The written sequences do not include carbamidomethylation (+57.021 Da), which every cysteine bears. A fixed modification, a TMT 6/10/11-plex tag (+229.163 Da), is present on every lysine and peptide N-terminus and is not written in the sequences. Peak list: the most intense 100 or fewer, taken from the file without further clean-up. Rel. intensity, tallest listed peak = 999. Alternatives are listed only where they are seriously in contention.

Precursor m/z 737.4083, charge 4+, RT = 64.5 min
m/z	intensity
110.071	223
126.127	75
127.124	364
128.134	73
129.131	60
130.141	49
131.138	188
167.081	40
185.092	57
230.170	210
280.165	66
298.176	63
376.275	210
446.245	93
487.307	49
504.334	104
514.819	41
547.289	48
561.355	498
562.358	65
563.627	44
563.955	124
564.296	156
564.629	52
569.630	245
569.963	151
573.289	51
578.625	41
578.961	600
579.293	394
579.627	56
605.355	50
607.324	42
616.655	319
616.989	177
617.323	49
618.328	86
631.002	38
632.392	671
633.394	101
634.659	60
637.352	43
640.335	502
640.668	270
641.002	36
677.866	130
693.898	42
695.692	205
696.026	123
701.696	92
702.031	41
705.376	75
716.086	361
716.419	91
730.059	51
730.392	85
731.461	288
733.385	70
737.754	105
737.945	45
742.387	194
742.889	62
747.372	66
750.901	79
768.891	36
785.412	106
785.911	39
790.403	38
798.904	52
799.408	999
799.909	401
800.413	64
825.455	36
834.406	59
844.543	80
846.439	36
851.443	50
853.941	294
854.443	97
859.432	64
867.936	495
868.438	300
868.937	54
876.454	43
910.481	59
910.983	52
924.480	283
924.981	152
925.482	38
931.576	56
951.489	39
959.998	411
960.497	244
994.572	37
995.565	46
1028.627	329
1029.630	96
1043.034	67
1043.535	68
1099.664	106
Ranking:
#1 TDTAESYKENHLAPSLVAGQK: high, 99%
PTMs: only the fixed ones; Formula: C121[13C]12H215N30[15N]3O41; Mass error: -0.9 ppm; Share of listed intensity explained: 77%; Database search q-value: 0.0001; Species: Felis catus; Observed mass: 2945.604 Da
Fragment annotation: 110.07 -> imm. H, 126.13 -> tag reporter, 127.12 -> tag reporter, 128.13 -> tag reporter, 129.13 -> tag reporter, 130.14 -> tag reporter, 131.14 -> tag reporter, 167.08 -> int PS-H2O, 185.09 -> int PS, 230.17 -> intact tag, 280.17 -> int PSL-H2O, 298.18 -> int PSL, 376.28 -> y_1, 446.25 -> b_2, 487.31 -> y_2-NH3, 504.33 -> y_2, 514.82 -> y_8(2+), 547.29 -> b_3, 561.36 -> y_3, 562.36 -> y_3 isotope, 578.96 -> b_11(3+), 579.29 -> b_11(3+) isotope, 579.63 -> b_11(3+) 2nd isotope, 616.66 -> b_12(3+), 616.99 -> b_12(3+) isotope, 617.32 -> b_12(3+) 2nd isotope, 618.33 -> b_4, 632.39 -> y_4, 633.39 -> y_4 isotope, 640.34 -> b_13(3+), 640.67 -> b_13(3+) isotope, 641.00 -> b_13(3+) 2nd isotope, 677.87 -> b_8(2+), 701.70 -> b_15(3+), 702.03 -> b_15(3+) isotope, 731.46 -> y_5, 733.39 -> b_9-H2O(2+), 742.39 -> b_9(2+), 742.89 -> b_9(2+) isotope, 747.37 -> b_5, 790.40 -> b_10-H2O(2+), 799.41 -> b_10(2+), 799.91 -> b_10(2+) isotope, 800.41 -> b_10(2+) 2nd isotope, 834.41 -> b_6, 844.54 -> y_6, 859.43 -> b_11-NH3(2+), 867.94 -> b_11(2+), 868.44 -> b_11(2+) isotope, 868.94 -> b_11(2+) 2nd isotope, 924.48 -> b_12(2+), 924.98 -> b_12(2+) isotope, 925.48 -> b_12(2+) 2nd isotope, 931.58 -> y_7, 951.49 -> b_13-NH3(2+), 960.00 -> b_13(2+), 960.50 -> b_13(2+) isotope, 1028.63 -> y_8, 1029.63 -> y_8 isotope, 1043.03 -> b_15-H2O(2+), 1043.54 -> b_15-H2O(2+) isotope, 1099.66 -> y_9

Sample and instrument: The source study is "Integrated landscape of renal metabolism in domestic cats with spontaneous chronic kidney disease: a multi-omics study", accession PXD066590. Taxonomy: Felis catus. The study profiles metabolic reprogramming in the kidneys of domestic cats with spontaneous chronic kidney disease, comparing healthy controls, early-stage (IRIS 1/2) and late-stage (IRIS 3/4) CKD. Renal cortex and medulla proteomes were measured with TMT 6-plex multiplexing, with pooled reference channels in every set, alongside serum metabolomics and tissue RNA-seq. Experimental condition: material: kidney medulla. The digest was prepared with trypsin. Spectrometer: Orbitrap Fusion Lumos.